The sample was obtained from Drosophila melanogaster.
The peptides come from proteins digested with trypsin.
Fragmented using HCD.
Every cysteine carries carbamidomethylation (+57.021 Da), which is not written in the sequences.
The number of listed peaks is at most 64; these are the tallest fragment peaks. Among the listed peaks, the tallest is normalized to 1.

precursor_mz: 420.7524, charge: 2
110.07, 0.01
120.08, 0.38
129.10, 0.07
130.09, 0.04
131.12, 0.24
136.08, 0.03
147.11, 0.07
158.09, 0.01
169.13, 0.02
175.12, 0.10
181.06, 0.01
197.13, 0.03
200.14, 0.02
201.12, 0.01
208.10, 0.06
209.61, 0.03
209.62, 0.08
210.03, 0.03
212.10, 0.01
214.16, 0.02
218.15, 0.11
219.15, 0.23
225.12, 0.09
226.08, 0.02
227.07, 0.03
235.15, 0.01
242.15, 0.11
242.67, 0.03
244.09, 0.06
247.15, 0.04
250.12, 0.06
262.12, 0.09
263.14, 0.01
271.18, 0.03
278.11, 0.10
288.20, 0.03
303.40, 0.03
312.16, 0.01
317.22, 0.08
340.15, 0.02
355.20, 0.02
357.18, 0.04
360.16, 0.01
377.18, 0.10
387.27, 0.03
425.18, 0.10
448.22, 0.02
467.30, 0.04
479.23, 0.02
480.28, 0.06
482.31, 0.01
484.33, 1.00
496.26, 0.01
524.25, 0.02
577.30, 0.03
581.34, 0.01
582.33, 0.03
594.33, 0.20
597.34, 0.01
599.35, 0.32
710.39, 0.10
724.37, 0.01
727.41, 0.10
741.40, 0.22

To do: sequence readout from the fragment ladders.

The precursor at m/z 420.7524 with charge 2+ has a neutral mass of 839.490 Da.

The y series goes from the C-terminus, and its starting value is water plus a proton (19.018):
y1 175.12: +156.10 = R
y2 288.20: +113.08 = L/I
y3 387.27: +99.07 = V
y4 484.33: +97.06 = P
y5 599.35: +115.02 = D
y6 727.41: +128.06 = Q
From: last y ion; to: whole peptide (MH+); difference: 113.09 = L/I

The b series is read from the N-terminus and starts from a proton (1.007):
b2 242.15: +241.14 = perhaps L/I + Q (order unknown)
b3 357.18: +115.03 = D

LQDPVIR, calculated mass 839.487 Da, is the peptide that was matched. Note that the steps do not separate L from I.

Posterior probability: 99%
Ions assigned: y1 +R 175.12, y2 +I 288.20, y3 +V 387.27, y4 +P 484.33, y4 2+ 242.67, y5 +D 599.35, y6 +Q 727.41, b2 +LQ 242.15, b3 +D 357.18, y1-NH3 158.09, y2-NH3 271.18, y4-NH3 467.30, y5-H2O 581.34, y5-NH3 582.33, y6-NH3 710.39, y6-H2O 2+ 355.20, b2-NH3 225.12, b3-NH3 340.15, a2 214.16, int. PV-CO 169.13, int. PV 197.13, int. QD 244.09, int. DPV 312.16
Probably co-isolated: VFNYVAK, charge 2, m/z 420.74; its peaks: y1 147.11, y2 218.15, b2 247.15, y3 317.22, y4 480.28, b4 524.25, y5 594.33, y6 741.40